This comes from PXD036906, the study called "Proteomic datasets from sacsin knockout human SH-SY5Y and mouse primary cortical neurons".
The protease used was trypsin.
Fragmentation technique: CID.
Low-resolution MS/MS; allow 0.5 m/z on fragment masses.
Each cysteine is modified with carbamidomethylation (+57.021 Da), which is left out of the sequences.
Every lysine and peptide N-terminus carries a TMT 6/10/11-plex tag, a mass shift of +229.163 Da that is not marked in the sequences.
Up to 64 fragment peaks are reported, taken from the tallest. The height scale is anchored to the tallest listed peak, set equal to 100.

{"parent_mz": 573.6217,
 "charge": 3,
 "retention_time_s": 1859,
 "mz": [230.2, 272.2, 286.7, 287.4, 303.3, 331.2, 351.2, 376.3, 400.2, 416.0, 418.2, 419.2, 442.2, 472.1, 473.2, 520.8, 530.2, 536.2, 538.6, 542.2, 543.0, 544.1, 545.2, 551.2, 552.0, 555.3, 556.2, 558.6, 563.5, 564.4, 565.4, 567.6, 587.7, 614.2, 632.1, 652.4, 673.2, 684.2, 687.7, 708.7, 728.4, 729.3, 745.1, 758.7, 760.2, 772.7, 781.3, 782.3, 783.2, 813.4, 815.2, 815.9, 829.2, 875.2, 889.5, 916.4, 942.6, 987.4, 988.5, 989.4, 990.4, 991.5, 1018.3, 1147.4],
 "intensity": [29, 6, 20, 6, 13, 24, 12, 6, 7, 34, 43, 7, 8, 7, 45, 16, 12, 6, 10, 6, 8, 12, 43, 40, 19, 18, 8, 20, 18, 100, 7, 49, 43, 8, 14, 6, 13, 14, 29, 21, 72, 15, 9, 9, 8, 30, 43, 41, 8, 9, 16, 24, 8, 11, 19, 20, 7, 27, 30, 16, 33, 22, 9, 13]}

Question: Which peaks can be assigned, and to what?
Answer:
230.2 y_3++
286.7 y_4++
303.3 y_2
351.2 y_5++
416.0 y_6++ or b_2
442.2 y_3-NH3
544.1 y_8++
545.2 b_3
555.3 y_4-NH3
556.2 y_4-NH3 iso1
567.6 precursor-H2O+++
587.7 y_9++
614.2 b_4-H2O
632.1 b_4
652.4 y_10++
684.2 y_5-NH3
687.7 y_11++
708.7 b_10++
760.2 b_5
772.7 b_11++
889.5 b_6
1018.3 b_7
1147.4 b_8

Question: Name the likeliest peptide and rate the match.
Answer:
1. DAESQEEELRQR, 99%

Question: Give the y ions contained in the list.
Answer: y2, y3, y4, y5, y8, y9, y10 and y11.

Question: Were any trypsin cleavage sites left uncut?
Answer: 1, on the C-terminal side of R10.

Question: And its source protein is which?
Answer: Capping protein-inhibiting regulator of actin dynamics (Cracd, Q5PR69), residues 437 to 448.

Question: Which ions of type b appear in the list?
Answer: b3, b4, b5, b6, b7, b8, b10 and b11.